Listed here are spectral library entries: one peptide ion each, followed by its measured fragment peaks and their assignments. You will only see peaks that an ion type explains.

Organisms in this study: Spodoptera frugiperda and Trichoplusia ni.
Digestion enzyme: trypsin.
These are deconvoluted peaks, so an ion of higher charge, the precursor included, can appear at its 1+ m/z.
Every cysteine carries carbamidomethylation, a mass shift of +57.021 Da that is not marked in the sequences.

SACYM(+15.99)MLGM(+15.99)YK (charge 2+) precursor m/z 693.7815
[129.102,390] [y(1)-18]  [130.086,167] [y(1)-17]  [131.082,431] [a(2)]  [133.043,1000] [imm(C(cam))]  [136.076,438] [imm(Y)]
[147.113,299] [y(1)]  [159.077,237] [b(2)]  [310.176,248] [y(2)]  [319.107,234] [b(3)]  [514.233,320] [y(4)]
[563.321,163] [y(5)-64]  [627.322,207] [y(5)]  [758.357,205] [y(6)]  [841.393,306] [y(7)-64]  [1004.459,210] [y(8)-64]
[1164.482,87] [y(9)-64]
ID confidence: very high, 98%

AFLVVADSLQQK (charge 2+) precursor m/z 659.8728
[120.081,452] [imm(F)]  [129.102,208] [y(1)-18]  [130.086,109] [y(1)-17]  [143.118,51] [internal VA-28]  [147.113,171] [y(1)]
[171.113,55] [internal VA]  [171.149,61] [internal VV-28]  [173.128,47] [internal SL-28]  [185.165,229] [internal LV-28]  [191.118,553] [a(2)]
[199.144,41] [internal VV]  [201.123,72] [internal SL]  [213.160,120] [internal LV]  [219.113,1000] [b(2)]  [242.150,56] [internal LQ]
[257.161,66] [y(2)-18]  [258.145,119] [y(2)-17]  [261.159,67] [internal FL]  [274.102,47] [internal ADS]  [275.171,109] [y(2)]
[329.182,42] [internal SLQ]  [332.197,602] [b(3)]  [385.218,111] [y(3)-18]  [386.202,149] [y(3)-17]  [387.189,39] [internal ADSL]
[403.229,85] [y(3)]  [403.272,47] [a(4)]  [431.265,105] [b(4)]  [516.315,53] [y(4)]  [603.347,165] [y(5)]
[718.372,134] [y(6)]  [789.410,311] [y(7)]  [871.458,39] [y(8)-17]  [888.479,369] [y(8)]  [987.548,143] [y(9)]
ID confidence: very high, 99%

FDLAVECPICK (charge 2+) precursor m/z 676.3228
[120.081,1000] [imm(F)]  [129.102,368] [y(1)-18]  [130.087,207] [y(1)-17]  [133.044,92] [imm(C(cam))]  [143.118,94] [internal AV-28]
[147.113,365] [y(1)]  [157.134,108] [internal LA-28]  [171.113,86] [internal AV]  [183.149,200] [internal PI-28]  [185.129,161] [internal LA]
[201.123,146] [internal DL-28]  [211.144,86] [internal PI]  [229.118,197] [internal DL]  [235.108,299] [a(2)]  [263.103,729] [b(2)]
[289.134,72] [y(2)-18]  [290.081,108] [internal EC]  [300.156,178] [internal DLA]  [307.143,627] [y(2)]  [371.175,289] [internal CPI]
[376.187,343] [b(3)]  [447.226,103] [b(4)]  [517.282,697] [y(4)]  [660.286,81] [y(5)-17]  [788.340,90] [y(6)-18]
[806.353,272] [y(6)]  [905.421,294] [y(7)]  [976.459,236] [y(8)]
ID confidence: very high, 99%

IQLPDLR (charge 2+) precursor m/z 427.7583
[158.092,20] [y(1)-17]  [175.119,121] [y(1)]  [213.087,42] [internal PD]  [214.155,61] [a(2)]  [224.139,18] [b(2)-18]
[225.123,126] [b(2)-17]  [242.150,346] [b(2)]  [271.176,46] [y(2)-17]  [288.203,1000] [y(2)]  [326.171,41] [internal LPD]
[355.233,16] [b(3)]  [386.203,27] [y(3)-17]  [403.230,39] [y(3)]  [483.256,52] [y(4)-17]  [500.282,342] [y(4)]
[596.341,20] [y(5)-17]  [613.366,310] [y(5)]  [723.416,36] [y(6)-18]  [724.400,82] [y(6)-17]  [741.424,101] [y(6)]
ID confidence: very high, 99%

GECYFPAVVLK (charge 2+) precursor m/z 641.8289
[120.081,230] [imm(F)]  [129.102,176] [y(1)-18]  [130.086,125] [y(1)-17]  [133.043,1000] [imm(C(cam))]  [136.076,309] [imm(Y)]
[147.113,276] [y(1)]  [159.076,344] [a(2)]  [187.071,338] [b(2)]  [260.197,229] [y(2)]  [268.166,625] [internal PAV]
[316.165,91] [internal FPA]  [319.106,57] [a(3)]  [347.101,359] [b(3)]  [359.265,259] [y(3)]  [367.234,458] [internal PAVV]
[415.234,125] [internal FPAV]  [458.334,99] [y(4)]  [471.169,108] [internal CYF]  [480.318,153] [internal PAVVL]  [626.424,711] [y(6)]
[773.491,393] [y(7)]  [936.555,127] [y(8)]  [1096.584,48] [y(9)]
ID confidence: very high, 99%

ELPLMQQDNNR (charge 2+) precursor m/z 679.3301
[158.093,65] [y(1)-17]  [175.120,279] [y(1)]  [183.149,851] [internal LP-28]  [211.144,614] [internal LP]  [215.139,538] [a(2)]
[225.123,67] [b(2)-18]  [243.133,115] [b(2)]  [260.107,55] [internal MQ]  [322.176,164] [b(3)-18]  [340.186,68] [b(3)]
[342.185,91] [internal PLM]  [403.206,305] [y(3)]  [435.265,79] [b(4)-18]  [470.242,53] [internal PLMQ]  [518.232,153] [y(4)]
[629.266,66] [y(5)-17]  [646.290,329] [y(5)]  [756.338,69] [y(6)-18]  [757.324,152] [y(6)-17]  [774.349,513] [y(6)]
[888.360,83] [y(7)-17]  [905.389,1000] [y(7)]  [1001.446,43] [y(8)-17]  [1018.473,381] [y(8)]  [1098.500,122] [y(9)-17]
[1115.526,802] [y(9)]
ID confidence: very high, 99%